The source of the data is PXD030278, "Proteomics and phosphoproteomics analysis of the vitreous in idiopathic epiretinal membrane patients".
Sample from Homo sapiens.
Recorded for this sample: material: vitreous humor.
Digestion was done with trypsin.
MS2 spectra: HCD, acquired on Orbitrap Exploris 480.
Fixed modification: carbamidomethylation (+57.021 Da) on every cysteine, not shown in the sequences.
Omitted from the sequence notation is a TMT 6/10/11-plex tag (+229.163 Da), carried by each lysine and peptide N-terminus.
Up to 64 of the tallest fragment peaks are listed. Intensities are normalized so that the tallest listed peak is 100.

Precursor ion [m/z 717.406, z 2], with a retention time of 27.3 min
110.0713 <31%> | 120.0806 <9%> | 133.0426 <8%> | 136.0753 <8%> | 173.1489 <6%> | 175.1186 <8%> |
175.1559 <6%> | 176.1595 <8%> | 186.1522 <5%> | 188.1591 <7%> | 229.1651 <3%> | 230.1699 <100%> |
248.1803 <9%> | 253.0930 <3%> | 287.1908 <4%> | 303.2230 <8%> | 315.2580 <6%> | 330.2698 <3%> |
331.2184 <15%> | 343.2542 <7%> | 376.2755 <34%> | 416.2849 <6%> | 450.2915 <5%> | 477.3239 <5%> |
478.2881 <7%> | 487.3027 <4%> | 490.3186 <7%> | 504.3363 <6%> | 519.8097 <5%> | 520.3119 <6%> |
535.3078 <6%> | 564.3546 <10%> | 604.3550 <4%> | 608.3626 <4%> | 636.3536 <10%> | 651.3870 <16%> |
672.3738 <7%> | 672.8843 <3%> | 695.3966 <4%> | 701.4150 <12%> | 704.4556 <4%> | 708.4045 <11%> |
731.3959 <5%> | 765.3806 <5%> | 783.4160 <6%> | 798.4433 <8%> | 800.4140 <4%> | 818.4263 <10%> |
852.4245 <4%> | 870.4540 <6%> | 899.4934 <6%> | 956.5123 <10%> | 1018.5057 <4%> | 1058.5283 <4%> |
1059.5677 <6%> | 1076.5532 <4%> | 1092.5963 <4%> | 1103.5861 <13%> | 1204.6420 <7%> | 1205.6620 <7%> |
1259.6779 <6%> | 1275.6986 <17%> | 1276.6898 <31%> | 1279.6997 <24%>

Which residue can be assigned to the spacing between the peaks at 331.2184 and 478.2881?
The separation is 147.0697, consistent with phenylalanine (F) at residue mass 147.0684.

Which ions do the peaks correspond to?
376.28,y1
477.32,y2
564.35,y3
651.39,y4
798.44,y5
899.49,y6
956.51,y7
1103.59,y8
331.22,b1
478.29,b2
535.31,b3
636.35,b4
783.42,b5
870.45,b6
1058.53,b8
303.22,a1
450.29,a2
608.36,a4
708.40,parent-18^2+
120.08,Imm-F
230.17,whole tag

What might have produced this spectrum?
TFGTFSSTK
Chance of being right: 0.99

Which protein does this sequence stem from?
Semaphorin-3B (SEMA3B, Q13214), residues 384 to 392.

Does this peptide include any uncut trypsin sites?
Missed cleavages: none.